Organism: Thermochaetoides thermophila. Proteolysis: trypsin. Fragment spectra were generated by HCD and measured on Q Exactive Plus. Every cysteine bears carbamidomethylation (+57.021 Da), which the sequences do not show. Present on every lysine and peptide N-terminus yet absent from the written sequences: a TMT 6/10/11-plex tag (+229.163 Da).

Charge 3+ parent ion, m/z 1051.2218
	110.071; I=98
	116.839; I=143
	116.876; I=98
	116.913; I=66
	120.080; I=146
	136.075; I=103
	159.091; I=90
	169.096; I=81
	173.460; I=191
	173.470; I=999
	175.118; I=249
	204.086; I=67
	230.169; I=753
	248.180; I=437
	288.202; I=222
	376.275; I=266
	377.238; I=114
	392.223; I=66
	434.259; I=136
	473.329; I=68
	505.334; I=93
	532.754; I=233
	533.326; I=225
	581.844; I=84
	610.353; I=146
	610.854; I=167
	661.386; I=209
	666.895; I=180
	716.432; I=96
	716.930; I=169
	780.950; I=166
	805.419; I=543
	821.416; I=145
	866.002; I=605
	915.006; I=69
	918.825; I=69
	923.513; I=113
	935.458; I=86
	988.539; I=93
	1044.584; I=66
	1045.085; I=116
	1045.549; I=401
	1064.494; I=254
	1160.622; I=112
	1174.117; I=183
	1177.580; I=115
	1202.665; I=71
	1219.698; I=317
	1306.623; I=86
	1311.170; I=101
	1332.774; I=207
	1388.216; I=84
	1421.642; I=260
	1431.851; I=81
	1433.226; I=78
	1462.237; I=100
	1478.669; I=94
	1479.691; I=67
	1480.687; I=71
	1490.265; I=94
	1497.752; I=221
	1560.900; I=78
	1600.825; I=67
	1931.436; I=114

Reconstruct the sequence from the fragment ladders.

Precursor m/z 1051.2218, charge 3+, neutral mass 3150.644 Da.

The y ions, taken from the C-terminus, build up from water plus a proton (19.018):
y1 175.118: +156.100 = R
y2 288.202: +113.084 = L/I
y ion 805.419: +517.217 = a stretch of undetermined residues
y ion 1219.698: +414.279 = possibly G + K(+229.16)
y ion 1332.774: +113.076 = L/I
y ion 1431.851: +99.077 = V
y ion 1560.900: +129.049 = E
Final y -> MH+: 1590.75 = a stretch of undetermined residues

b series, read from the N-terminus, starting from a proton (1.007):
b1 377.238: +376.231 = F with the terminal +229.16
b2 434.259: +57.021 = G
b3 533.326: +99.067 = V
b4 661.386: +128.060 = Q
b5 821.416: +160.030 = C(+57.02)
b6 935.458: +114.042 = N
b7 1064.494: +129.036 = E
b8 1177.580: +113.086 = L/I
b9 1306.623: +129.043 = E
b10 1421.642: +115.019 = D
b11 1478.669: +57.027 = G

Given the precursor mass, the b ion at 1478.669 and the y ion at 1560.900 break bonds that are 113.09 apart: L/I

That gives FGVQCNELEDGLEVL<414.279><517.217>LR; these steps do not settle the rest. Each L may be isoleucine.

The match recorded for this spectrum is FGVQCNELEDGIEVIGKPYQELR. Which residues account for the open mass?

The gap of 414.279 is GK[TMT6plex], calculated 414.279.
The gap of 517.217 is PYQE, calculated 517.217.
Whole peptide: calculated 3150.643 Da, measured 3150.644.

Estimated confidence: 99%
Ion assignments: 120.080 = immonium F, 136.075 = immonium Y, 175.118 = y1, 230.169 = intact tag, 288.202 = y2, 377.238 = b1, 434.259 = b2, 505.334 = a3, 533.326 = b3, 581.844 = y7^2, 610.353 = y8^2, 610.854 = y8^2 13C, 661.386 = b4, 666.895 = y9^2, 716.432 = y10^2, 780.950 = y11^2, 805.419 = y6, 821.416 = b5, 866.002 = y13^2, 915.006 = y14-NH3^2, 923.513 = y14^2, 935.458 = b6, 1044.584 = y16^2, 1045.085 = y16^2 13C, 1045.549 = parent-NH3^3, 1064.494 = b7, 1174.117 = b17^2, 1177.580 = b8, 1202.665 = y8-NH3, 1219.698 = y8, 1306.623 = b9, 1332.774 = y9, 1388.216 = y22^2, 1421.642 = b10, 1431.851 = y10, 1478.669 = b11, 1560.900 = y11